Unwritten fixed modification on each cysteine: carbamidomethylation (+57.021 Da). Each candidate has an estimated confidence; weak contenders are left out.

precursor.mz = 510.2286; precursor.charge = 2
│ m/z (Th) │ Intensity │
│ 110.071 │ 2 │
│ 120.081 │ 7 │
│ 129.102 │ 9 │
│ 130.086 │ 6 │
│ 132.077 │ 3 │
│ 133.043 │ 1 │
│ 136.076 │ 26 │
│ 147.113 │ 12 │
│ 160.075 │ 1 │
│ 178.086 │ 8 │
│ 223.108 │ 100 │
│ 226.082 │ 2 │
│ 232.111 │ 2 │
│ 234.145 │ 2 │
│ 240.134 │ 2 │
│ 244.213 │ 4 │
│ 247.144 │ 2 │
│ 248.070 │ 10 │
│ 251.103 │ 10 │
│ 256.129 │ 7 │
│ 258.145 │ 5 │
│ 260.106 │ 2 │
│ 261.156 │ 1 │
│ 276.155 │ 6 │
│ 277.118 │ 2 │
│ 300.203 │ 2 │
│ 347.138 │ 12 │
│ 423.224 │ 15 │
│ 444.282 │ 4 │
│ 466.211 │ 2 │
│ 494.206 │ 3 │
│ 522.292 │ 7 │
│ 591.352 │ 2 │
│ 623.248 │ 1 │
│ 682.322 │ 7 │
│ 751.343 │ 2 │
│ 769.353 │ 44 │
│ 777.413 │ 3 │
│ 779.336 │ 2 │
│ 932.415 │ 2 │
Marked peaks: 147.11 = y1 +K, 276.16 = y2 +E, 423.22 = y3 +F, 522.29 = y4 +V, 682.32 = y5 +C, 769.35 = y6 +S, 932.42 = y7 +Y, 251.10 = b2 +SY, 129.10 = y1-H2O, 130.09 = y1-NH3, 258.15 = y2-H2O, 751.34 = y6-H2O, 223.11 = a2, 232.11 = internal-CV-CO, 247.14 = internal-VF, 248.07 = internal-SC, 260.11 = internal-CV, 277.12 = internal-FE, 347.14 = internal-SCV, 494.21 = internal-SCVF, 120.08 = imm. F, 133.04 = imm. C(cam), 136.08 = imm. Y
Leading candidate: SYSCVFEK
Match probability: 0.99
Other possibilities: nothing close
Modified residues: only the fixed ones; Calculated mass: 1018.4430 Da; Mass error: -0.3 ppm; Share of listed intensity explained: 86%; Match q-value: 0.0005; Order not fixed by the main ion series: none

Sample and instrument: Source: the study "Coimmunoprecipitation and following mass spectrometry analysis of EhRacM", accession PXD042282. Sample origin: Entamoeba histolytica HM-1:IMSS. Sample conditions: strain: HM-1:IMSS; material: trophozoites; genotype: empty vector (pEhEx-HA mock); treatment: DSP crosslinking; medium: BIS medium; extract: anti-HA co-immunoprecipitation eluate. Proteolysis was carried out with trypsin. The spectra were recorded on Orbitrap Fusion Lumos.